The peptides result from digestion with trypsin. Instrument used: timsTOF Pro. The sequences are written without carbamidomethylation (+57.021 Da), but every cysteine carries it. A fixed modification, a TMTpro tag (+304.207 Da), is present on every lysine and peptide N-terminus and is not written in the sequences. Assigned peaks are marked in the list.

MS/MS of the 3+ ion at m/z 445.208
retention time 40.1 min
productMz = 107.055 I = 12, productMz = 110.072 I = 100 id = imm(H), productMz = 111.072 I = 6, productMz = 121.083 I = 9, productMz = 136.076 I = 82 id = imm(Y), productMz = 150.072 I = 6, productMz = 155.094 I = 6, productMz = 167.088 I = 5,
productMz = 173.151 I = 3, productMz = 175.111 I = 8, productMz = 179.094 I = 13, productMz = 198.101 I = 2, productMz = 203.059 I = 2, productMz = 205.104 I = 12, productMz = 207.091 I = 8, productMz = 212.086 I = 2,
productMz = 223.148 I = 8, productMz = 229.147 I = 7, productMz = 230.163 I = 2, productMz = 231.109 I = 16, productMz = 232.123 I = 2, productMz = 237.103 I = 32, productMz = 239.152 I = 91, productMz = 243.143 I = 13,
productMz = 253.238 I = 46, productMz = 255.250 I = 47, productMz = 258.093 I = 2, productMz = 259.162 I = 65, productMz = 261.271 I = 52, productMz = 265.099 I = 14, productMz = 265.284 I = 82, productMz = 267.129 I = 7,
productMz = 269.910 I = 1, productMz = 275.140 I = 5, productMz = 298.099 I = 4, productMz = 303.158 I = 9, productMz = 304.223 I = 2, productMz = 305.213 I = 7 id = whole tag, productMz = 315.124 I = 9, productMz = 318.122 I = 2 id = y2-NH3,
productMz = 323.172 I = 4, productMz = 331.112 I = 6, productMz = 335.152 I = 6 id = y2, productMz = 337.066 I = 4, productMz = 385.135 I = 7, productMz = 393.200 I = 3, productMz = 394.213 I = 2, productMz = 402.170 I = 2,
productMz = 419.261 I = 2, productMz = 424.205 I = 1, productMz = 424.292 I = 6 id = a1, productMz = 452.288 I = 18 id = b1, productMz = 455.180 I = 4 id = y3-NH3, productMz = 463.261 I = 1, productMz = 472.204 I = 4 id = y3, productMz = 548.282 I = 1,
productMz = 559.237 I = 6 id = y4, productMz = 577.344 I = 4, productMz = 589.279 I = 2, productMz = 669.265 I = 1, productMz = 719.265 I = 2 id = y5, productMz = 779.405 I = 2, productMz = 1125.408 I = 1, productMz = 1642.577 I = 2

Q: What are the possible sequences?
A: {"FYCSHCR": 0.98}

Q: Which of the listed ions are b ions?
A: b1.

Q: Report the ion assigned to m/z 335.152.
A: Assignment for m/z 335.152: y2, i.e. the last 2 residues (CR), charge 1+.

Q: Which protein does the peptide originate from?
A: Ubiquitin carboxyl-terminal hydrolase 8 (Usp8, G3H049), residues 940 to 946.

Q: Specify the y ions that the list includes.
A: y2, y3, y4 and y5.